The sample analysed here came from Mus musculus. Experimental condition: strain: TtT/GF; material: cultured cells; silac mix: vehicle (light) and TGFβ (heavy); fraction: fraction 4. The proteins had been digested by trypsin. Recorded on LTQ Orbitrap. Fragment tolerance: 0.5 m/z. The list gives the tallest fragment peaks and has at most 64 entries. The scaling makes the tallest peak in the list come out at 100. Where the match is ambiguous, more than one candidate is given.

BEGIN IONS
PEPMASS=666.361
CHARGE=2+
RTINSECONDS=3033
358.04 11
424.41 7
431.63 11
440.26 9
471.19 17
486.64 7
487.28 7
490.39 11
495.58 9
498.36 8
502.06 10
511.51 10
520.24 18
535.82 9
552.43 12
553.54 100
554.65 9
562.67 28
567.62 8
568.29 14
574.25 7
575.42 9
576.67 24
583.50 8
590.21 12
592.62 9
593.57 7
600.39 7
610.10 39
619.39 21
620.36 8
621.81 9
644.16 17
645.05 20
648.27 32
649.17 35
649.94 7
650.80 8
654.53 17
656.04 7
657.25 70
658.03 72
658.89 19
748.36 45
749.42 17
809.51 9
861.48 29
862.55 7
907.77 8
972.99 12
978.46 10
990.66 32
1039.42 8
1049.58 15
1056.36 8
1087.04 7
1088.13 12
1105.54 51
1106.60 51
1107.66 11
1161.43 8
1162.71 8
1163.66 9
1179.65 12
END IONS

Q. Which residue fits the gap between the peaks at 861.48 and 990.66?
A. Between the peaks lies a gap of 129.18, matching glutamate (E), for which the residue mass is 129.04.

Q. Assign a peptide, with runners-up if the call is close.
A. ILDEIEEHSIK[Label:13C(6)] [very high]

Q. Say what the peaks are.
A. b4 at 471.19, y4 at 490.39, y9++ at 553.54, y10++ at 610.10, y5 at 619.39, y5 13C at 620.36, prec-H2O++ at 657.25, y6 at 748.36, y6 13C at 749.42, y7 at 861.48, y7 13C at 862.55, y8 at 990.66, y9 at 1105.54, b10-H2O at 1161.43, b10 at 1179.65

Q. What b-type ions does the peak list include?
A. b4 and b10.

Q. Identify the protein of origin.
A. Septin-2 (Septin2, P42208), residues 199 to 209.